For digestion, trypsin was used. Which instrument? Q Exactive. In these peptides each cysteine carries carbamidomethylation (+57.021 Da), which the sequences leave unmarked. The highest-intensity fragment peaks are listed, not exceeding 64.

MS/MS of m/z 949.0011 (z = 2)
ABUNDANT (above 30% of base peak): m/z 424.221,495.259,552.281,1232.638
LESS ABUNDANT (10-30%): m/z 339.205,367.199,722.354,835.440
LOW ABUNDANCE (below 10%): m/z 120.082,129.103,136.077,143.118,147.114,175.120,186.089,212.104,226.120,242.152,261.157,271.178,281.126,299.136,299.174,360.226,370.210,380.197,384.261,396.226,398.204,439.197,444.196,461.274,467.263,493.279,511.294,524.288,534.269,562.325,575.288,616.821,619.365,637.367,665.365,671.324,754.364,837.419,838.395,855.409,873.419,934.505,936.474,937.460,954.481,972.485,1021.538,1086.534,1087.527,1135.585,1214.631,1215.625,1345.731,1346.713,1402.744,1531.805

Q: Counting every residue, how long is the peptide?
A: Length: 19 residues.

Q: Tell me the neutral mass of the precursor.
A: With 1.00728 as the proton mass, (m/z − 1.00728) × 2 = 1895.988 Da.

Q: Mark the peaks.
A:
147.114  y1
261.157  y2
360.226  y3
461.274  y4
562.325  y5
722.354  y6
835.440  y7
934.505  y8
1021.538  y9
1135.585  y10
1232.638  y11
616.821  y11++
1345.731  y12
1402.744  y13
367.199  b4
424.221  b5
495.259  b6
552.281  b7
665.365  b8
129.103  y1-H2O
1214.631  y11-H2O
534.269  b7-H2O
226.120  a3
339.205  a4
396.226  a5
467.263  a6
524.288  a7
637.367  a8
186.089  internal GAG
212.104  internal PN
242.152  internal ALG
281.126  internal PNS-H2O
299.136  internal PNS
299.174  internal LGAG
398.204  internal PNSV
511.294  internal PNSVI
671.324  internal PNSVIC

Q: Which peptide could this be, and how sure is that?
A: [-17.0265]-QAALGAGIPNSVICTTVNK [99%]

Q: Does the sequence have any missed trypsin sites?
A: Count: 0.

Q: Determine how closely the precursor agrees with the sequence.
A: Using the theoretical m/z of 948.9960, one obtains an error of +5.3 ppm.